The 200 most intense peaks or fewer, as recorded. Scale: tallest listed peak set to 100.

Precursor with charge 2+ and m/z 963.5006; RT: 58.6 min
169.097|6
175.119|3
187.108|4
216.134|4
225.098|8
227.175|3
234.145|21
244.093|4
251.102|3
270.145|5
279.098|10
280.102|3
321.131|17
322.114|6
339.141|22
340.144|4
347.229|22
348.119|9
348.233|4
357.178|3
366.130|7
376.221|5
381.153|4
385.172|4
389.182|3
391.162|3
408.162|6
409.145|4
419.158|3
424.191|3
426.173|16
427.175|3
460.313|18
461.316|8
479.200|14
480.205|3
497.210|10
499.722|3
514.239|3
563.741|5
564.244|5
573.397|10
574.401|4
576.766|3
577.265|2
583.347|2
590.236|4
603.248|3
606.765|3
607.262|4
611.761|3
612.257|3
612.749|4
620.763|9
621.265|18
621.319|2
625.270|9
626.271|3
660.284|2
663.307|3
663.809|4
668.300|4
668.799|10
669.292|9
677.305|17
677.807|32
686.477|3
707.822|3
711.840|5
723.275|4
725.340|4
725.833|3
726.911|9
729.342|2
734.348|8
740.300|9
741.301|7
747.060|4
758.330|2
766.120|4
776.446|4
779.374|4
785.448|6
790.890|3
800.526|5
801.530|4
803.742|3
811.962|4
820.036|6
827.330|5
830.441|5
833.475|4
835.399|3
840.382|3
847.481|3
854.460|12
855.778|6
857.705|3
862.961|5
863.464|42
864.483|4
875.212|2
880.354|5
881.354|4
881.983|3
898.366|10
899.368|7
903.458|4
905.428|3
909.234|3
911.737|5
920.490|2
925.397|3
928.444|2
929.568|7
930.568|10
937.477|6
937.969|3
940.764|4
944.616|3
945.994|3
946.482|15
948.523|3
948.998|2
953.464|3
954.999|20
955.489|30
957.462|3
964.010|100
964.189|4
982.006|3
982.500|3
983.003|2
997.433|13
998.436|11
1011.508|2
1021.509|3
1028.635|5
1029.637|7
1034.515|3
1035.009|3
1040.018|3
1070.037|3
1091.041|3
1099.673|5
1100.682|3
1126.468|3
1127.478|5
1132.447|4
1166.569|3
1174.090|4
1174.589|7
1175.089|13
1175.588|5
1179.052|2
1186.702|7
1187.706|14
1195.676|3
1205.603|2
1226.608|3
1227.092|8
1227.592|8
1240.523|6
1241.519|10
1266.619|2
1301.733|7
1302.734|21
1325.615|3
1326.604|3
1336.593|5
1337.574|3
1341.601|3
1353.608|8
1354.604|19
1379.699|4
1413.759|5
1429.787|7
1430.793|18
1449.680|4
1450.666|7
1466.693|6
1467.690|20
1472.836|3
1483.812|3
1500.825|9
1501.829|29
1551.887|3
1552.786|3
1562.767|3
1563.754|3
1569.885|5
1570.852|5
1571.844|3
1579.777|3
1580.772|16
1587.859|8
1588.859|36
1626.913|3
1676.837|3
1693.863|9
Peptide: SNHSAQDSAVENLLLLSK
ID confidence: 0.99
PTMs: none; Theoretical neutral mass: 1924.9854 Da; Mass error: +0.6 ppm; Cleavages seen: 15 of 17; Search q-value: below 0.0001; Protein match: DNA-binding protein Ikaros (IKZF1, Q13422); Residues: 361-378; Taxon: Homo sapiens; Precursor neutral mass: 1924.987 Da; Stretches of unproven order: S1-N2, S17-K18
Labelled peaks: 216.134 is y2-H2O, 225.098 is int(HS), 227.175 is int(LL), 234.145 is y2, 244.093 is int(QD), 321.131 is b3-H2O, 322.114 is b3-NH3, 339.141 is b3, 340.144 is b3 isotope, 347.229 is y3, 348.233 is y3 isotope, 357.178 is int(ENL), 408.162 is b4-H2O, 409.145 is b4-NH3, 424.191 is int(HSAQ), 426.173 is b4, 427.175 is b4 isotope, 460.313 is y4, 461.316 is y4 isotope, 479.200 is b5-H2O, 480.205 is b5-H2O isotope, 497.210 is b5, 563.741 is b11²⁺, 564.244 is b11²⁺ isotope, 573.397 is y5, 574.401 is y5 isotope, 607.262 is b6-H2O, 611.761 is b12-H2O²⁺, 612.257 is b12-H2O²⁺ isotope, 620.763 is b12²⁺, 625.270 is b6, 626.271 is b6 isotope, 668.300 is b13-H2O²⁺, 668.799 is b13-NH3²⁺, 677.305 is b13²⁺, 686.477 is y6, 723.275 is b7-NH3, 725.340 is b14-NH3²⁺, 740.300 is b7, 741.301 is b7 isotope, 800.526 is y7, 801.530 is y7 isotope, 827.330 is b8, 862.961 is y16²⁺, 880.354 is b9-H2O, 881.354 is b9-H2O isotope, 898.366 is b9, 899.368 is b9 isotope, 929.568 is y8, 997.433 is b10, 998.436 is b10 isotope, 1028.635 is y9, 1099.673 is y10, 1100.682 is y10 isotope, 1126.468 is b11, 1186.702 is y11, 1240.523 is b12, 1301.733 is y12, 1325.615 is a13, 1353.608 is b13, 1429.787 is y13, 1466.693 is b14, 1483.812 is y14-NH3, 1500.825 is y14, 1579.777 is b15, 1587.859 is y15

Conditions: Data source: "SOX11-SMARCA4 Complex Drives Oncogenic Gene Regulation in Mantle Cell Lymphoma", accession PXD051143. Species of origin: Homo sapiens. Protease for the digest: trypsin. Instrument = Orbitrap Fusion Lumos; fragmentation = HCD.